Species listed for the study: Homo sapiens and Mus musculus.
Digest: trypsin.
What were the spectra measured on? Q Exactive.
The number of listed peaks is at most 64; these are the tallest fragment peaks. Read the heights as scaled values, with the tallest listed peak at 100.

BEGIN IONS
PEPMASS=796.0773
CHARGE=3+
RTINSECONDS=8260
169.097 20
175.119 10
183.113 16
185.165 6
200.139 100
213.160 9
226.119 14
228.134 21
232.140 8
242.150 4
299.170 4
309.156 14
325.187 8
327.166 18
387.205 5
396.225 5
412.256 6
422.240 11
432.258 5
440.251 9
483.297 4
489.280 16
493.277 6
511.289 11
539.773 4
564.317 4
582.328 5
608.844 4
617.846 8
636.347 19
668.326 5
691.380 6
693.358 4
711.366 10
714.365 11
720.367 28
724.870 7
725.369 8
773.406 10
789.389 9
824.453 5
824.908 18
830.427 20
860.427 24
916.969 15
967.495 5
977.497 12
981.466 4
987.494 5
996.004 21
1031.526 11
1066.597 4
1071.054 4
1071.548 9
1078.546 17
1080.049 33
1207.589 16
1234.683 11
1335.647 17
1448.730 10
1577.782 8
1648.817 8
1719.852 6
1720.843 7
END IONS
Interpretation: NLPAGTLAAQ[Deamidated]LQETFGHFGSLGR
Match confidence: 99%
Close rivals: none close
Formula: C106H164N30O33
Intensity explained: 80%
Bonds covered: 20 of 22
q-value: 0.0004
Taxon: Homo sapiens
Neutral mass: 2385.210 Da
Residues whose order the peaks leave open: N1-L2, S20-L21
Identified fragments:
175.119: y1
232.140: y2
432.258: y4
489.280: y5
636.347: y6
773.406: y7
387.205: y7++
830.427: y8
977.497: y9
1078.546: y10
539.773: y10++
1207.589: y11
1335.647: y12
668.326: y12++
1448.730: y13
724.870: y13++
1577.782: y14
789.389: y14++
1648.817: y15
824.908: y15++
1719.852: y16
860.427: y16++
916.969: y17++
967.495: y18++
996.004: y19++
1031.526: y20++
1080.049: y21++
720.367: y21+++
228.134: b2
325.187: b3
396.225: b4
987.494: y19-NH3++
1071.054: y21-H2O++
200.139: a2
169.097: int(PA)
226.119: int(PAG)
242.150: int(LQ)
327.166: int(PAGT)
440.251: int(PAGTL)
511.289: int(PAGTLA)
725.369: y13++ isotope
1071.548: y21-H2O++ isotope
1720.843: y16 isotope